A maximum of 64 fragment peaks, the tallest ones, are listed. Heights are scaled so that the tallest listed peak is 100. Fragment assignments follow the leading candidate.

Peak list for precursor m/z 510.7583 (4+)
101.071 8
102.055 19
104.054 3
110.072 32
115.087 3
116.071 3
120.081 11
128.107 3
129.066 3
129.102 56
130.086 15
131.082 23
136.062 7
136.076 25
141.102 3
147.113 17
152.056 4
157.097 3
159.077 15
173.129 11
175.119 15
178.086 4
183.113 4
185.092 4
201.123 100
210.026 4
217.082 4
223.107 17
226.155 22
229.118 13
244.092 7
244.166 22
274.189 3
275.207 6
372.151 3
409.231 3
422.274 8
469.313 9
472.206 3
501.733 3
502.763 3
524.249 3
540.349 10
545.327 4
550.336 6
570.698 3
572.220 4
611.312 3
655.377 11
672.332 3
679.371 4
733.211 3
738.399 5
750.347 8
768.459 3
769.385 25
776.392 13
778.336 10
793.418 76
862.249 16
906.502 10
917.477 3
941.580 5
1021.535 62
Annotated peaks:
E immonium 102.055
y1-H2O 129.102
y1-NH3 130.086
y1 147.113
a2 173.129
b2-H2O 183.113
b2 201.123
y2-H2O 226.155
y2 244.166
y4 469.313
y5 540.349
PSEEE internal 572.220
y6 655.377
y7 768.459
Peptide: VTKNEEPSEEEIDAPKPK - probable, 90%
Modifications: none; Formula: C87H142N22O34; Calculated mass: 2039.0059 Da; Error: -0.9 ppm; Intensity explained: 37%; Backbone bonds with an ion: 7 of 17; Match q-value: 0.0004; Protein's organism: Homo sapiens; Measured neutral mass: 2039.004 Da; Order not fixed by the main ion series: V1-T2, K3-E11, P15-K16

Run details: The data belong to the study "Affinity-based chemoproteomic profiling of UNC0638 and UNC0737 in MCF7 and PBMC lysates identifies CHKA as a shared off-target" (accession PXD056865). The origin of the sample is Homo sapiens. For digestion, trypsin was used. Tandem mass spectra were obtained on Q Exactive. Where isotope peaks gave a fragment's charge, it was converted to its singly charged m/z.